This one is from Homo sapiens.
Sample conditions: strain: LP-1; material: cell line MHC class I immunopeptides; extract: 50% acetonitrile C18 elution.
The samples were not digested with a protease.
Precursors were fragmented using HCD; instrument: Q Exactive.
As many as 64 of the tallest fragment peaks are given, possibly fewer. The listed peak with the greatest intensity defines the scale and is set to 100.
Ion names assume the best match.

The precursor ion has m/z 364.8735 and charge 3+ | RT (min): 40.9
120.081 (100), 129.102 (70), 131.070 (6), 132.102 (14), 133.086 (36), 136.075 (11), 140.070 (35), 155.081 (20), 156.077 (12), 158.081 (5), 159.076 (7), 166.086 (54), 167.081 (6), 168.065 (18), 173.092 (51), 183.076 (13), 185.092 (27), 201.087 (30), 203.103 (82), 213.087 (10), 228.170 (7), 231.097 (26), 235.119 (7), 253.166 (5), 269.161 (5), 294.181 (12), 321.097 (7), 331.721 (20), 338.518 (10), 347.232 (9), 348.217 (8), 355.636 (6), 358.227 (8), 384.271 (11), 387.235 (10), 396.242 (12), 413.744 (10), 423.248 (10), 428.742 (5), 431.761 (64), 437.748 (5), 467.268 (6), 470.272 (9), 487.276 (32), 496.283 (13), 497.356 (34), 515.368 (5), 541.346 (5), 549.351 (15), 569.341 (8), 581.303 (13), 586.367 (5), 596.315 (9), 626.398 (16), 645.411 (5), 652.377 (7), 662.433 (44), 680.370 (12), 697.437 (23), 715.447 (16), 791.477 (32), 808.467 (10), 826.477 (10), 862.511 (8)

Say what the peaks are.
120.08: Imm-F; 203.10: a2; 431.76: y7++; 166.09: y1; 173.09: internal EA-CO; 662.43: y5; 497.36: internal LRVK; 791.48: y6; 487.28: y8-H2O++; 201.09: internal EA; 231.10: b2; 331.72: y5++; 549.35: y4; 496.28: y8++; 183.08: internal EA-H2O; 294.18: y2; 396.24: y6++; 384.27: internal RVK; 213.09: b2-H2O; 423.25: y7-NH3++; 387.24: y6-H2O++; 470.27: internal AELR; 862.51: y7; 228.17: internal VK; 645.41: y5-NH3

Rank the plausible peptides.
TEAELRVKF
ID confidence: near certain

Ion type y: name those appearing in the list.
y1, y2, y4, y5, y6, y7 and y8.

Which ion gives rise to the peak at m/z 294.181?
At m/z 294.181: y2, corresponding to the last 2 residues (KF), charge 1+.

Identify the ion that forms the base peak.
m/z 120.081 is labelled Imm-F, which refers to the immonium ion of phenylalanine.

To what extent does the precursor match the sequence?
Taking 364.8731 as the calculated m/z, the error equals +1.1 ppm.